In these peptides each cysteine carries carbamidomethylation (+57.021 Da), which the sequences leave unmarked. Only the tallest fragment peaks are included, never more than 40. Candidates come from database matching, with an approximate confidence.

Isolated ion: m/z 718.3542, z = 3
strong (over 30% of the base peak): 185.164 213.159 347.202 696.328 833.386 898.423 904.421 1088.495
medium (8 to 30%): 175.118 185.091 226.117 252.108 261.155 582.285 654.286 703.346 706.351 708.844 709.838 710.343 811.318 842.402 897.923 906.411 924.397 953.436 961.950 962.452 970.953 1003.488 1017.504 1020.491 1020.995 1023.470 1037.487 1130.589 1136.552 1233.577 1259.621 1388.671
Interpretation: IVEQGTHEELIAHNGTYNK, probability 0.99
PTMs: none; Precursor mass error: -6.6 ppm; Share of listed intensity explained: 65%; Bond coverage: 12 of 18; From protein: ABC transporter related (Fjoh_0115, A5FNR8); Taxon: Flavobacterium johnsoniae; Precursor neutral mass: 2152.041 Da; Order not shown by the fragments: E3-Q4, G5-H7, G15-Y17, N18-K19
What each peak is:
261.155 y2
582.285 y5
696.328 y6
833.386 y7
904.421 y8
1017.504 y9
1130.589 y10
1259.621 y11
1388.671 y12
842.402 y15²⁺
970.953 y17²⁺
1020.491 y18²⁺
213.159 b2
1023.470 b9
1136.552 b10
897.923 y16-NH3²⁺
961.950 y17-H2O²⁺
185.164 a2
252.108 int HN
898.423 y16-NH3²⁺ iso1
962.452 y17-H2O²⁺ iso1
1020.995 y18²⁺ iso1

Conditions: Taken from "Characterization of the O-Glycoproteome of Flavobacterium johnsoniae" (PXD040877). Species of origin: Flavobacterium johnsoniae UW101. Experimental condition: strain: UW101; material: soluble fraction; extract: SDS-PAGE gel bands, trypsin digest. The proteins had been digested by trypsin. Analysis was carried out on Orbitrap Fusion Lumos.